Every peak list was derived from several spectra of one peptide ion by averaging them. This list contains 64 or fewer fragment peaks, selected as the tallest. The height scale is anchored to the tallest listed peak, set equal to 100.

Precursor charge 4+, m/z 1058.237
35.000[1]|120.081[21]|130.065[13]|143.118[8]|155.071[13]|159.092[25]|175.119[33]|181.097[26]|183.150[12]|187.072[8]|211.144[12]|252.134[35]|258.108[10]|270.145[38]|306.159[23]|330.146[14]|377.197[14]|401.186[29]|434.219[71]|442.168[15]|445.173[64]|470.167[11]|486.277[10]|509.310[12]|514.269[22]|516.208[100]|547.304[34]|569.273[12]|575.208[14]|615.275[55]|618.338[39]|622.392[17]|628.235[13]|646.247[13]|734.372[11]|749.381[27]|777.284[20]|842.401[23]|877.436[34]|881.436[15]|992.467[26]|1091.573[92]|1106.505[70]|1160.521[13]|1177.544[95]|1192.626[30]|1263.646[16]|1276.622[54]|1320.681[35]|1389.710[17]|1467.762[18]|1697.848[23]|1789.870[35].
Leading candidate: EGDWSAMSGFQQTMQMLNEGIVPTAMLVANDQMALGAMR - 90%
Theoretical neutral mass: 4228.9182 Da; Protein's organism: Escherichia coli
Matched peaks:
F immonium 120.081
W immonium 159.092
y(1) 175.119
b(2) 187.072
PTA-H2O internal 252.134
PTA internal 270.145
y(2) 306.159
y(3) 377.197
PTAM internal 401.186
y(4) 434.219
b(4)-H2O 470.167
PTAML internal 514.269
y(5) 547.304
b(5) 575.208
y(6) 618.338
b(6)-H2O 628.235
b(6) 646.247
y(7) 749.381
b(7) 777.284
y(8) 877.436
y(9) 992.467
y(10) 1106.505
y(11)-NH3 1160.521
y(11) 1177.544
y(12) 1276.622
y(13) 1389.710
y(17) 1789.870

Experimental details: The sample was obtained from Escherichia coli. Peptide fragmentation: HCD.